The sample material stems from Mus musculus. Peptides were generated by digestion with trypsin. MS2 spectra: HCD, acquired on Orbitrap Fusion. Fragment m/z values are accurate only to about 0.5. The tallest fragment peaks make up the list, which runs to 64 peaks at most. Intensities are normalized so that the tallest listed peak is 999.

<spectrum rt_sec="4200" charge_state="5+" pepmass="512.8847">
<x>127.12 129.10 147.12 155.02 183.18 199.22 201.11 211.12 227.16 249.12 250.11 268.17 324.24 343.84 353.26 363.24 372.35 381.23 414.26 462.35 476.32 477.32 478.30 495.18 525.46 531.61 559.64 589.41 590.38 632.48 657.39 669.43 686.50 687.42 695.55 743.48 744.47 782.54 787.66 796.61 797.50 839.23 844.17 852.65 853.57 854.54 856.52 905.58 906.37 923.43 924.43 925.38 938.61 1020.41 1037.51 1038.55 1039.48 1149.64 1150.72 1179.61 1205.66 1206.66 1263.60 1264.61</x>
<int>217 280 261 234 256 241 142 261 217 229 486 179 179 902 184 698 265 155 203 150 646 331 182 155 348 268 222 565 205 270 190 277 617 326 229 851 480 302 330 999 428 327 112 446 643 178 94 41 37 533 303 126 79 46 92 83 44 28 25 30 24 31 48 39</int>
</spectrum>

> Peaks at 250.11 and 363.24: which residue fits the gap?
The two peaks differ by 113.13; this matches leucine or isoleucine (L/I), residue mass 113.08.

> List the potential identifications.
IYHSHVDAPKDIASGLIGPLILCK
Estimated probability: 99%
Also possible: none close

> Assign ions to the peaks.
y1: 147.12
y2: 250.11
y3: 363.24
y4: 476.32
y5: 589.41
y6: 686.50
y6++: 343.84
y7: 743.48
y7++: 372.35
y8: 856.52
b3: 414.26
b8: 923.43
b8++: 462.35
b9: 1020.41
b11: 1263.60
b11++: 632.48
b15++: 796.61
b15+++: 531.61
y1-H2O: 129.10
y6-NH3: 669.43
b8-H2O: 905.58
b15-H2O++: 787.66
b16-H2O++: 844.17
a2: 249.12
y5 iso1: 590.38
y6 iso1: 687.42
y7 iso1: 744.47
b8 iso1: 924.43
b11 iso1: 1264.61

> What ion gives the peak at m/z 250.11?
m/z 250.11, ion y2, the last 2 residues (CK), charge 1+.

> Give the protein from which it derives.
Ceruloplasmin (Cp, Q61147), residues 177 to 200.

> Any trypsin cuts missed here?
Missed cleavage count: 1; located after K10.

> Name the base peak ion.
The ion observed at m/z 796.61 is b15++. It represents the first 15 residues (IYHSHVDAPKDIASG), charge 2+.